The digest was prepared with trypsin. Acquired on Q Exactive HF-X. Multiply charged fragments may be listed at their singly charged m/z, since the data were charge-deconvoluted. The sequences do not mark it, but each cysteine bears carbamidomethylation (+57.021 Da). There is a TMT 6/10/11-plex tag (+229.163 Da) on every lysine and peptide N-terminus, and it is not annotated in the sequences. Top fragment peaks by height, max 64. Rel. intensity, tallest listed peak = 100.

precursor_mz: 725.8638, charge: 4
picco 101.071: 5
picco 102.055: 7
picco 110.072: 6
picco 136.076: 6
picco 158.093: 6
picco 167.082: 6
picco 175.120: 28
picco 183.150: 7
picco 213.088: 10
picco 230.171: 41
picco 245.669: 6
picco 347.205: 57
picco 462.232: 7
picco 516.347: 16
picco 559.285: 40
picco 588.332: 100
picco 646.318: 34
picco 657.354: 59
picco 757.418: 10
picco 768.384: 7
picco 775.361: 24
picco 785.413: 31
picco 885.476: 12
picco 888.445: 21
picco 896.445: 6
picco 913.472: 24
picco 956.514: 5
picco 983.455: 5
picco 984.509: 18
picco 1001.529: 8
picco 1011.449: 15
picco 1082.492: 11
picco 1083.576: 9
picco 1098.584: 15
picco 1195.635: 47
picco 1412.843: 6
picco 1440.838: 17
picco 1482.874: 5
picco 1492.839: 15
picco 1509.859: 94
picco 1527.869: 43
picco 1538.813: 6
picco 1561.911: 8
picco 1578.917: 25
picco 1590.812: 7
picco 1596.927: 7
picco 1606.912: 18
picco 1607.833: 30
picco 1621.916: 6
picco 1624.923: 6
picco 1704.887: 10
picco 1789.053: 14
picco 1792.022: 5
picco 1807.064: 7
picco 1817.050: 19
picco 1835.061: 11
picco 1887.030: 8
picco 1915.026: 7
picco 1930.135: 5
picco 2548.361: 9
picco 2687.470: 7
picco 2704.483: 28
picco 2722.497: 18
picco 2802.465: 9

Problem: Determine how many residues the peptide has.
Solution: Number of residues: 21.

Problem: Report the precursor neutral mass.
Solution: It is 2899.426 Da, since (m/z − 1.00728) × 4 gives that value.

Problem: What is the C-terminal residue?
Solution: Residue: arginine (R).

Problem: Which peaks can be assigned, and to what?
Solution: 101.071 is imm. Q; 102.055 is imm. E; 158.093 is y1-NH3+; 175.120 is y1+; 213.088 is internal-PD; 230.171 is tag ion; 347.205 is y3+; 462.232 is y4+; 559.285 is y5+; 588.332 is b3+; 646.318 is y6+; 657.354 is b4-H3PO4+; 775.361 is y7+; 785.413 is b5-H3PO4+; 888.445 is y8+; 913.472 is b6-H3PO4+; 983.455 is a6+; 984.509 is b7-H3PO4+; 1001.529 is y9+; 1011.449 is b6+; 1082.492 is b7+; 1083.576 is b8-H3PO4+; 1098.584 is y10+; 1195.635 is y11+; 1440.838 is b9-H3PO4+; 1538.813 is b9+; 1607.833 is b10-H3PO4+; 1621.916 is y13-H3PO4+; 1704.887 is b11-H3PO4+; 1792.022 is y15-H3PO4+; 1915.026 is b13-H3PO4+

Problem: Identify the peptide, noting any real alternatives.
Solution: RSDS(+79.97)QQAVKS(+79.97)PPLLESPDATR (98%)

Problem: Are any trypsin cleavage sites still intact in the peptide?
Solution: Yes: after R1 and K9 (2 in all).

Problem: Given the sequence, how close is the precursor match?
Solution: Against the calculated m/z of 725.8635, the error is +0.5 ppm.

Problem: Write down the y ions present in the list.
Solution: y1, y3, y4, y5, y6, y7, y8, y9, y10 and y11.